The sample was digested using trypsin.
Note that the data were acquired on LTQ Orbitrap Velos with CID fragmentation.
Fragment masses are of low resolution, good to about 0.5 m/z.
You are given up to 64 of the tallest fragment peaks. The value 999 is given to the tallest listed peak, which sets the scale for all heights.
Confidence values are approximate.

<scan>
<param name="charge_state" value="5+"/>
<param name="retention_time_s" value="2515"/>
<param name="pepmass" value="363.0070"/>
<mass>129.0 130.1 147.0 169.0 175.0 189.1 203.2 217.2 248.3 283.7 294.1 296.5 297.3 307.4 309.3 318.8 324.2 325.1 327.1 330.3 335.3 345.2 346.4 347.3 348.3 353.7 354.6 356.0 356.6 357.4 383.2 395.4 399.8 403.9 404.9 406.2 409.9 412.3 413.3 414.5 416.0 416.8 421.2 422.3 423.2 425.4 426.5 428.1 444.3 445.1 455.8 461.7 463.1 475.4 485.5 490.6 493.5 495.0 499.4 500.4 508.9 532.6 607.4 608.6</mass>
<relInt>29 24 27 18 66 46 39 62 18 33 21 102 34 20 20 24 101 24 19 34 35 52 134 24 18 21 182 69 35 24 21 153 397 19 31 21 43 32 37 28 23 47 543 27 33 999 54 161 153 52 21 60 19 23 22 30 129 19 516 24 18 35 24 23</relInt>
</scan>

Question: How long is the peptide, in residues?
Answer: Residue count: 16.

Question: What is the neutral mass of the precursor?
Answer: 1809.999 Da; that is (m/z − 1.00728) times 5.

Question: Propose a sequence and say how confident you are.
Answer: {"LCVLHEKTPVSEKVTK": "99%"}

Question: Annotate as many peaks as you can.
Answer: 499.4 y13^3; 444.3 y8^2; 346.4 y6^2; 493.5 y13-H2O^3; 296.5 y8^3; 217.2 b2; 147.0 y1; 475.4 y4

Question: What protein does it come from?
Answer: Albumin (ALB, P02769, Bos taurus), residues 483 to 498.